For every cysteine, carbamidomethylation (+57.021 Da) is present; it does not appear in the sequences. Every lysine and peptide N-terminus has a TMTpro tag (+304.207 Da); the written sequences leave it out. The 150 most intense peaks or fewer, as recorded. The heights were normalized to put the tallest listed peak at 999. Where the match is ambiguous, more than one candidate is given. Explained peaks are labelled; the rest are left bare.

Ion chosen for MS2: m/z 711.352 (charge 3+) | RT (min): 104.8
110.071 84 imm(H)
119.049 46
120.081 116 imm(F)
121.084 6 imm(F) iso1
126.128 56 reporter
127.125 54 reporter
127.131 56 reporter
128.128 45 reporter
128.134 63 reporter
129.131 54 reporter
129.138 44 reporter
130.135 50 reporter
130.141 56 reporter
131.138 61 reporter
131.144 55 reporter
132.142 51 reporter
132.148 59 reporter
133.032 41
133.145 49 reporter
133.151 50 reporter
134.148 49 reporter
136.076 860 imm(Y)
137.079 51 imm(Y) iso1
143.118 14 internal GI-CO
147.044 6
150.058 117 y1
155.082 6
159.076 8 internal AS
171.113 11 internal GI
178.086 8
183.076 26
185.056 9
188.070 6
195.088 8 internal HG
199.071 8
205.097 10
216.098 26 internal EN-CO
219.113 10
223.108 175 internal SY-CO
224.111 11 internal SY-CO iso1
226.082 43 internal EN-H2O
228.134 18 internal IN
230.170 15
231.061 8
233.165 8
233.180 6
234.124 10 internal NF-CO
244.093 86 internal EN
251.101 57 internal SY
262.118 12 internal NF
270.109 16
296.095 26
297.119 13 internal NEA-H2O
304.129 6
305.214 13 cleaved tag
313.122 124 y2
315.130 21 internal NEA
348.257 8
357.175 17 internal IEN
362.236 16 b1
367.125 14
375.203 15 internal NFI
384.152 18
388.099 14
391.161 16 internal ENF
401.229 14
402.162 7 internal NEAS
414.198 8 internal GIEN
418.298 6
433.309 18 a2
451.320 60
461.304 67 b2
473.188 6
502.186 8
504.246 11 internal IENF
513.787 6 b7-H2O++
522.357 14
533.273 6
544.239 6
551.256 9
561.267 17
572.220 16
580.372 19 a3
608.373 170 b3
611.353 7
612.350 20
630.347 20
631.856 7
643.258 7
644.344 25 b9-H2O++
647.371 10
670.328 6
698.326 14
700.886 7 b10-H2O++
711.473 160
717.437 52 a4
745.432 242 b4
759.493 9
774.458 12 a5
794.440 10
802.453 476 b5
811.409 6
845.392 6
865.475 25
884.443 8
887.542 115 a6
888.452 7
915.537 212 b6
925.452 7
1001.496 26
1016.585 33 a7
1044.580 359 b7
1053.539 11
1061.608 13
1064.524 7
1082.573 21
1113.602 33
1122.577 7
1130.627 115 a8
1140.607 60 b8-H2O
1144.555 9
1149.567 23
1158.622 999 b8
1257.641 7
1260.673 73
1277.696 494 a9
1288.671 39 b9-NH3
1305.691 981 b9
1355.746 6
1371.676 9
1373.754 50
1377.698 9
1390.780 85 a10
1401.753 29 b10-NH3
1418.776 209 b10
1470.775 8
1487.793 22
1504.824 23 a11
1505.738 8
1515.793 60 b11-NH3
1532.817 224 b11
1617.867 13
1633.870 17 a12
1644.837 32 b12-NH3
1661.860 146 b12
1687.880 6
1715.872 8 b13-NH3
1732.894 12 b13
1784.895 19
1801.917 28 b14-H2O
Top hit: GVFHGIENFINEASYM, near certain, 99%
Modified residues: only the fixed ones; Elemental formula: C91[13C]7H143N21[15N]2O28S; Calculated monoisotopic mass: 2131.0369 Da; Intensity explained: 87%; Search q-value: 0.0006; Taxon: Rattus norvegicus; Neutral mass: 2131.034 Da; Cleavage: one end was not made by the enzyme; Order not fixed by the main ion series: none

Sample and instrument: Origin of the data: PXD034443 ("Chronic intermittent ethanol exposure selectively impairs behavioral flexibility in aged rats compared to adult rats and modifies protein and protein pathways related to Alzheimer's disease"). The biological material was derived from Rattus norvegicus. The sample: material: hippocampus; time: young adult (8 weeks old at start); tmt mix: ethanol gavage and water gavage rats; fraction: 6. The sample was digested using trypsin. Which instrument? Q Exactive HF.